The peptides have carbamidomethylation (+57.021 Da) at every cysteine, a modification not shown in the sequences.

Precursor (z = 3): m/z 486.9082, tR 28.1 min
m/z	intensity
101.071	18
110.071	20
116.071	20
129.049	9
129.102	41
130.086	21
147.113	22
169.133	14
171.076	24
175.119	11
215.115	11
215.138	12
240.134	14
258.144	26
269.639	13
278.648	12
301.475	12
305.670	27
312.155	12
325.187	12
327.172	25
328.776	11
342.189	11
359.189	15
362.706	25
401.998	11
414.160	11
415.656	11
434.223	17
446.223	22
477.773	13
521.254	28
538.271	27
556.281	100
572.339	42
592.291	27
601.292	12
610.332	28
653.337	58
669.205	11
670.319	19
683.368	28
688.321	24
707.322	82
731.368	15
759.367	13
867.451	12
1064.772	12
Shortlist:
  GGARVDPVDASGTEK, probable, 90%
Mods: none | Molecular formula: C59H99N19O24 | Mass error: -5.7 ppm | Share of listed intensity explained: 51% | Bond coverage: 8 of 14 | From protein: 4-trimethylaminobutyraldehyde dehydrogenase (ALDH9A1, Q29228) | Residues: 16-30
Labelled peaks: 129.10 is y1-H2O, 130.09 is y1-NH3, 147.11 is y1, 258.14 is y2-H2O, 269.64 is b6-H2O++, 278.65 is b6++, 312.16 is internal-VDP, 327.17 is b7++, 342.19 is b4, 359.19 is y3-H2O, 434.22 is y4, 521.25 is y5, 538.27 is b6-H2O, 556.28 is b6, 592.29 is y6, 653.34 is b7, 707.32 is y7
Further peaks fit a co-eluting peptide: SREDLSAQPVQTK (3+, m/z 486.92): 572.34 is y5, 601.29 is b5, 688.32 is b6, 759.37 is b7

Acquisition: The analysed material came from Sus scrofa domesticus. Digestion was done with trypsin. Acquired on Q Exactive HF with HCD.